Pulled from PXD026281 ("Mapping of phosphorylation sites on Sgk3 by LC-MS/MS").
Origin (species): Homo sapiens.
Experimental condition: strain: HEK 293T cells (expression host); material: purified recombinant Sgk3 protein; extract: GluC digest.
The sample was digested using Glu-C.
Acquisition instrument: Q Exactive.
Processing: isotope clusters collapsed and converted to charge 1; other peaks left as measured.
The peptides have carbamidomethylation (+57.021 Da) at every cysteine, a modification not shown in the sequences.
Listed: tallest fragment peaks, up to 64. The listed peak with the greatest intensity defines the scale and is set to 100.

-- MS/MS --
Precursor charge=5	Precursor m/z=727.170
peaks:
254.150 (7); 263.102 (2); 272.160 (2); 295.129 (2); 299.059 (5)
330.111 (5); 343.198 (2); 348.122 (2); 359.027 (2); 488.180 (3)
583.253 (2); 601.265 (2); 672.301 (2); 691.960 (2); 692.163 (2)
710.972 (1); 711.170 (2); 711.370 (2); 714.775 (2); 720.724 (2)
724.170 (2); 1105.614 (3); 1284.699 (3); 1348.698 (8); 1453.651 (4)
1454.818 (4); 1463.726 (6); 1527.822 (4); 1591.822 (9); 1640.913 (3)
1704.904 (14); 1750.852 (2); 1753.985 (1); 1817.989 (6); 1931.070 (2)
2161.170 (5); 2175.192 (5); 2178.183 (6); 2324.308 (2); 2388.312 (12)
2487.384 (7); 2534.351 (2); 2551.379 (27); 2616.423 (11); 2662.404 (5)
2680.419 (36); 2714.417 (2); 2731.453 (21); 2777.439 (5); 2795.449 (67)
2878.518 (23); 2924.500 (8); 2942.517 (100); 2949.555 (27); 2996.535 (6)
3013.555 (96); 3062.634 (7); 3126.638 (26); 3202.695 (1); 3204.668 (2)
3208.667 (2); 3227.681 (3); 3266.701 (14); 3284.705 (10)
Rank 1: (+42.01)-ASM(+15.99)GTLAFDEYGRPFLIIKDQDRKSRLM(+15.99)GLE - very high, 99%
Modified residues: acetylation on the N-terminus, oxidation on M3 and oxidation on M28
Molecular formula: C159H255N43O50S2
Bond coverage: 17 of 30
From protein: T-complex protein 1 subunit epsilon (CCT5, P48643)
Protein positions: 2-32
Precursor neutral mass: 3630.814 Da
Ions assigned: 254.150 -> int GTL-H2O; 263.102 -> int FD; 272.160 -> int GTL; 330.111 -> b3-H2O; 343.198 -> int GTLA; 348.122 -> b3; 488.180 -> b5-H2O; 601.265 -> b6-H2O; 672.301 -> b7-H2O; 1105.614 -> y9; 1284.699 -> y11-CH4SO; 1348.698 -> y11; 1463.726 -> y12; 1527.822 -> y13-CH4SO; 1591.822 -> y13; 1640.913 -> y14-CH4SO; 1704.904 -> y14; 1750.852 -> b16-CH4SO; 1753.985 -> y15-CH4SO; 1817.989 -> y15; 1931.070 -> y16; 2175.192 -> y18; 2324.308 -> y20-CH4SO; 2388.312 -> y20; 2487.384 -> y21-CH4SO; 2534.351 -> y21-NH3; 2551.379 -> y21; 2616.423 -> y22-CH4SO; 2662.404 -> y22-H2O; 2680.419 -> y22; 2731.453 -> y23-CH4SO; 2777.439 -> y23-H2O; 2795.449 -> y23; 2878.518 -> y24-CH4SO; 2924.500 -> y24-H2O; 2942.517 -> y24; 2949.555 -> y25-CH4SO; 2996.535 -> y25-NH3; 3013.555 -> y25; 3062.634 -> y26-CH4SO; 3126.638 -> y26; 3227.681 -> y27; 3266.701 -> y28-H2O; 3284.705 -> y28